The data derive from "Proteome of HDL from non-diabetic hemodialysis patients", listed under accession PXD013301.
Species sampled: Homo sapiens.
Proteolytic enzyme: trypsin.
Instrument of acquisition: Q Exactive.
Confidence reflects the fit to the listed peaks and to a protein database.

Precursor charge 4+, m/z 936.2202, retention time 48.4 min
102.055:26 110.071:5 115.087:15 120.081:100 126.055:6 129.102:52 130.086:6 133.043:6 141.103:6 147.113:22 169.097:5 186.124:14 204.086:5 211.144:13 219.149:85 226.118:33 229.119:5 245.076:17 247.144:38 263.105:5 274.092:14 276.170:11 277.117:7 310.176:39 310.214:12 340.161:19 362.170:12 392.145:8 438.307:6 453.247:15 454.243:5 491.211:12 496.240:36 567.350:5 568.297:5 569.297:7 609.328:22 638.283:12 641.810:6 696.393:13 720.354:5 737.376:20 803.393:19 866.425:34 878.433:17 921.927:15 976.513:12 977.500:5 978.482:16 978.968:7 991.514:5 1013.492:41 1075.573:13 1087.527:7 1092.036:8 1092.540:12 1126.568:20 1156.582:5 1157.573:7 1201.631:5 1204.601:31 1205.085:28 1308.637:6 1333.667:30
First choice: VFDEFKPLVEEPQNLIK[+58.0055]QNC[+57.0215]ELFEQLGEYK
Reliability: outside chance
Lower-ranked matches: none found
What each peak is: 102.055 Imm-E | 120.081 Imm-F | 129.102 y1-H2O | 130.086 y1-NH3 | 133.043 Imm-C(cam) | 147.113 y1 | 211.144 internal-PL | 219.149 a2 | 226.118 internal-PQ | 229.119 internal-VE | 245.076 internal-DE | 247.144 b2 | 263.105 internal-FD | 276.170 internal-FK | 277.117 internal-EF | 310.176 y2 | 310.214 internal-PLV | 340.161 internal-PQN | 362.170 b3 | 392.145 internal-FDE | 438.307 internal-KPLV | 453.247 internal-PQNL | 491.211 b4 | 496.240 y4 | 568.297 internal-PLVEE | 609.328 y5 | 638.283 b5 | 720.354 y6-NH3 | 737.376 y6 | 866.425 y7 | 976.513 b8 | 978.968 y15++ | 1013.492 y8 | 1075.573 b9 | 1092.540 y17++ | 1126.568 y9 | 1156.582 y18++ | 1205.085 y19++ | 1308.637 b21++ | 1333.667 b11